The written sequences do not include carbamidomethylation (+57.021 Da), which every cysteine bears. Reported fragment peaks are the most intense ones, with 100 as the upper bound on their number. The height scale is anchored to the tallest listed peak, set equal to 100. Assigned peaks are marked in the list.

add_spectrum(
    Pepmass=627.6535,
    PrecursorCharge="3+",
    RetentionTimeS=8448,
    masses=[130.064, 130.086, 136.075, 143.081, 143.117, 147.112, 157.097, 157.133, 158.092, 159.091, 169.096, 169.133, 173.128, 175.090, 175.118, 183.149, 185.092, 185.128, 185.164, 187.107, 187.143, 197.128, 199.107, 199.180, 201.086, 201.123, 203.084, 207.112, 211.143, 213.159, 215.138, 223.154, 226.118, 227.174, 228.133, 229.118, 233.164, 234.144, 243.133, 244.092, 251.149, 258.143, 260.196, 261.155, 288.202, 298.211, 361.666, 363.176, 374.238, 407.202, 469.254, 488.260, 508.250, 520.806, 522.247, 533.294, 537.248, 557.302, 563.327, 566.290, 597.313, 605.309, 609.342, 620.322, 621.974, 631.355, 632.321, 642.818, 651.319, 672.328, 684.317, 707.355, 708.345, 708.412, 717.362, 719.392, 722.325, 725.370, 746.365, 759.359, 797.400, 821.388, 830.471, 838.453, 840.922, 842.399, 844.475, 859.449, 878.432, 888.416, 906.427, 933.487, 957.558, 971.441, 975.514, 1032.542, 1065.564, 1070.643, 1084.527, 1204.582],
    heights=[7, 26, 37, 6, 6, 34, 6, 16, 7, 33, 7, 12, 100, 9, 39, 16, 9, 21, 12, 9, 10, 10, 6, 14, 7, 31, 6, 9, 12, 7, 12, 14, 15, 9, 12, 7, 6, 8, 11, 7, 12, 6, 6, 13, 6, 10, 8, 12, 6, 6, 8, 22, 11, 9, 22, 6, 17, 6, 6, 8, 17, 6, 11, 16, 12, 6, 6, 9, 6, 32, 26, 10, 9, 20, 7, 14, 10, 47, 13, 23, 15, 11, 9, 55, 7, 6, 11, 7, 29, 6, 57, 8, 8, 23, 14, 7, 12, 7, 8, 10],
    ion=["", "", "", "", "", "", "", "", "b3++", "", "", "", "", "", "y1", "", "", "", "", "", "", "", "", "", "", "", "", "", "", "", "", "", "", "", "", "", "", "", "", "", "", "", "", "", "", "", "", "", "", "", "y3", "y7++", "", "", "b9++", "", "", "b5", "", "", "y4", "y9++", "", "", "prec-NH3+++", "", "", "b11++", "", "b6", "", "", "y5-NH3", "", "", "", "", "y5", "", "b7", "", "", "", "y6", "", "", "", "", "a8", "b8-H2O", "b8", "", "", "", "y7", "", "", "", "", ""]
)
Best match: RSALEDSFHLQQFFR
Estimated probability: 0.99
Also possible: nothing close
Precursor mass error: +3.0 ppm
Intensity explained: 29%
Backbone bonds with an ion: 10 of 14
From protein: Spectrin alpha chain, non-erythrocytic 1 (SPTAN1, A0A671Y1K4)
Protein's organism: Sparus aurata
Observed mass: 1879.939 Da

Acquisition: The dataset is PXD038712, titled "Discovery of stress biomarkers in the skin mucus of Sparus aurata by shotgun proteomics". Taxonomy: Sparus aurata. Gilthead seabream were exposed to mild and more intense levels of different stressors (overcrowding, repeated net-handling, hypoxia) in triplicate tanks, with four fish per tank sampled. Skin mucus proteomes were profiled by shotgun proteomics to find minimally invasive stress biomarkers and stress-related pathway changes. Sample conditions: material: skin mucus; treatment: hypoxia. Enzyme: trypsin. Recorded on Q Exactive.